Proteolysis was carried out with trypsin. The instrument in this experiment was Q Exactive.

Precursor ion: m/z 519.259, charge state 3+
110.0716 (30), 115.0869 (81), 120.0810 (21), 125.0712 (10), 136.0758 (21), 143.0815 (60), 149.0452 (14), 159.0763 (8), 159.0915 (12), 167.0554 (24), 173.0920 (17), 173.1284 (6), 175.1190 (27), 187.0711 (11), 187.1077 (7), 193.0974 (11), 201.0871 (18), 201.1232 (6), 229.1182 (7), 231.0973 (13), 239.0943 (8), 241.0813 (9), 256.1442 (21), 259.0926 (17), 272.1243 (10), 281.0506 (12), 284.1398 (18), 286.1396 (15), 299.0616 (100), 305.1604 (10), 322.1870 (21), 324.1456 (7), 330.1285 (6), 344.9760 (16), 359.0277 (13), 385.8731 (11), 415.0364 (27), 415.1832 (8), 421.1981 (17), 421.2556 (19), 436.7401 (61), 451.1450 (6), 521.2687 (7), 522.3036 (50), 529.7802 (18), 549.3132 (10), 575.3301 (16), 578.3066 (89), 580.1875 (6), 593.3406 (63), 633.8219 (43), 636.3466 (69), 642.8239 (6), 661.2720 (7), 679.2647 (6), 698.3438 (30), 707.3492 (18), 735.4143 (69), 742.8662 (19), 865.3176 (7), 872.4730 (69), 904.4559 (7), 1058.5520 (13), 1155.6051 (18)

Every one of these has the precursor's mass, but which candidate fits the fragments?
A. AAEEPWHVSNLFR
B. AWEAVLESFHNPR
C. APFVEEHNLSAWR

AAEEPWHVSNLFR (A). Matched fragment ions of the b and y series: 16 for A, 2 for B and 2 for C.

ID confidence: confident, 99%
What each peak is: 578.3066 -> y9^2+ | 115.0869 -> a2 | 735.4143 -> y6 | 872.4730 -> y7 | 636.3466 -> y5 | 436.7401 -> y7^2+ | 143.0815 -> b2 | 633.8219 -> y10-H2O^2+ | 698.3438 -> y11-H2O^2+ | 110.0716 -> imm(H) | 175.1190 -> y1 | 322.1870 -> y2 | 256.1442 -> PW-CO internal | 120.0810 -> imm(F) | 742.8662 -> y12^2+ | 201.0871 -> AE internal | 529.7802 -> y8^2+ | 707.3492 -> y11^2+ | 284.1398 -> PW internal | 1155.6051 -> y9 | 259.0926 -> EE internal | 421.1981 -> PWH internal | 173.0920 -> AE-CO internal | 1058.5520 -> y8 | 231.0973 -> EE-CO internal | 159.0915 -> imm(W) | 549.3132 -> y4 | 272.1243 -> b3 | 305.1604 -> y2-NH3 | 125.0712 -> b2-H2O | 241.0813 -> EE-H2O internal | 187.1077 -> VS internal | 324.1456 -> WH internal | 521.2687 -> y8-NH3^2+ | 642.8239 -> y10^2+ | 330.1285 -> AEE internal